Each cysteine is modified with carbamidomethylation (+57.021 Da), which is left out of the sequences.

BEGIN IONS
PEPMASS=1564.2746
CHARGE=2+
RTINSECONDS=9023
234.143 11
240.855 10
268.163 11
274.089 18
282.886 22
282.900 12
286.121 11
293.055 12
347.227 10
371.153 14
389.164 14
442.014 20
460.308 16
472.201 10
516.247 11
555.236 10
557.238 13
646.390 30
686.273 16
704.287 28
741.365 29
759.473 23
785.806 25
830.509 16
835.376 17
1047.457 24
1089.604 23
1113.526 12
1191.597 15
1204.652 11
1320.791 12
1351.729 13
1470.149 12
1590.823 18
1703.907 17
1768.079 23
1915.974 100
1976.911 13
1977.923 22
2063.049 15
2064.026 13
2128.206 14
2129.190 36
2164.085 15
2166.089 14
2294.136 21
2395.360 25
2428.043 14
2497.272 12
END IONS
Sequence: TTSEATMLETFPDINTTANGMAALWLLSK (90%)
Precursor mass error: +3.0 ppm
Explained intensity: 43%
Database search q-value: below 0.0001
Neutral mass: 3126.535 Da
Interpreted peaks: 234.143 (y2+), 347.227 (y3+), 389.164 (int(TSEA)), 460.308 (y4+), 472.201 (b5-H2O+), 646.390 (y5+), 704.287 (b7-H2O+), 759.473 (y6+), 830.509 (y7+), 835.376 (b8+), 1047.457 (b10-H2O+), 1089.604 (y10+), 1590.823 (y15+), 1703.907 (y16+), 1915.974 (y18+), 2063.049 (y19+), 2164.085 (y20+)

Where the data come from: Organism: Sparus aurata. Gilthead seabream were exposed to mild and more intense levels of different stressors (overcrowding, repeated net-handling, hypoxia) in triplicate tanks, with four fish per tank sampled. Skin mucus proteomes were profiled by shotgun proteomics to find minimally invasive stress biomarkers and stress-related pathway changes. Conditions of this sample: material: skin mucus; treatment: hypoxia. Cleavage enzyme: trypsin. Data were collected on Q Exactive.